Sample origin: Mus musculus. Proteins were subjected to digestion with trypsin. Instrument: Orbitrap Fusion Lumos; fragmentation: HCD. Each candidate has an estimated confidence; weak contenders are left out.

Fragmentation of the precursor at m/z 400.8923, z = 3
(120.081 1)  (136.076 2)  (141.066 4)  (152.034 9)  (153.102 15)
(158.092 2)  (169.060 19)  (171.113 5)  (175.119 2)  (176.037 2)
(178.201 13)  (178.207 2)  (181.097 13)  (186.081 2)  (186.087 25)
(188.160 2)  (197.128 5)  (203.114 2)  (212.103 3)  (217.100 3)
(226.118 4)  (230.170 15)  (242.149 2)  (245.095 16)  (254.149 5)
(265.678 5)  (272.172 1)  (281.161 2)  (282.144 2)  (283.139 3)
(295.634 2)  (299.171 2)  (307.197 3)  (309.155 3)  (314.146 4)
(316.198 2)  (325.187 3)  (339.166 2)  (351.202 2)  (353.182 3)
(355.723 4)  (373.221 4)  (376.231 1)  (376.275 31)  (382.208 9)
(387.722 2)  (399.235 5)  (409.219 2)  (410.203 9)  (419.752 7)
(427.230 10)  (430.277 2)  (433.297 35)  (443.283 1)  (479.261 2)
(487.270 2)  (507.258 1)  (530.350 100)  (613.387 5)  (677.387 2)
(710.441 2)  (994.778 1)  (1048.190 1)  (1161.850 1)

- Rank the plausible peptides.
  1. GQIGAPM(+15.99)PGK(+229.16) [confident]

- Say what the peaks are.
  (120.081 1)[n/a]  (136.076 2)[n/a]  (141.066 4)[n/a]  (152.034 9)[n/a]  (153.102 15)[n/a]
(158.092 2)[a2]  (169.060 19)[b2-NH3]  (171.113 5)[int. IG]  (175.119 2)[n/a]  (176.037 2)[n/a]
(178.201 13)[n/a]  (178.207 2)[n/a]  (181.097 13)[n/a]  (186.081 2)[n/a]  (186.087 25)[b2]
(188.160 2)[n/a]  (197.128 5)[n/a]  (203.114 2)[n/a]  (212.103 3)[n/a]  (217.100 3)[int. PM(+15.99)-CO]
(226.118 4)[int. GAP]  (230.170 15)[cleaved tag]  (242.149 2)[int. QI]  (245.095 16)[int. PM(+15.99)]  (254.149 5)[n/a]
(265.678 5)[y3(2+)]  (272.172 1)[n/a]  (281.161 2)[b3-H2O]  (282.144 2)[b3-NH3]  (283.139 3)[n/a]
(295.634 2)[n/a]  (299.171 2)[b3]  (307.197 3)[n/a]  (309.155 3)[n/a]  (314.146 4)[n/a]
(316.198 2)[n/a]  (325.187 3)[n/a]  (339.166 2)[b4-NH3]  (351.202 2)[n/a]  (353.182 3)[n/a]
(355.723 4)[y5-CH4SO(2+)]  (373.221 4)[n/a]  (376.231 1)[n/a]  (376.275 31)[y1]  (382.208 9)[n/a]
(387.722 2)[y5(2+)]  (399.235 5)[a5]  (409.219 2)[b5-H2O]  (410.203 9)[b5-NH3]  (419.752 7)[n/a]
(427.230 10)[b5]  (430.277 2)[n/a]  (433.297 35)[y2]  (443.283 1)[n/a]  (479.261 2)[n/a]
(487.270 2)[n/a]  (507.258 1)[b6-NH3]  (530.350 100)[y3]  (613.387 5)[y4-CH4SO]  (677.387 2)[y4]
(710.441 2)[y5-CH4SO]  (994.778 1)[n/a]  (1048.190 1)[n/a]  (1161.850 1)[n/a]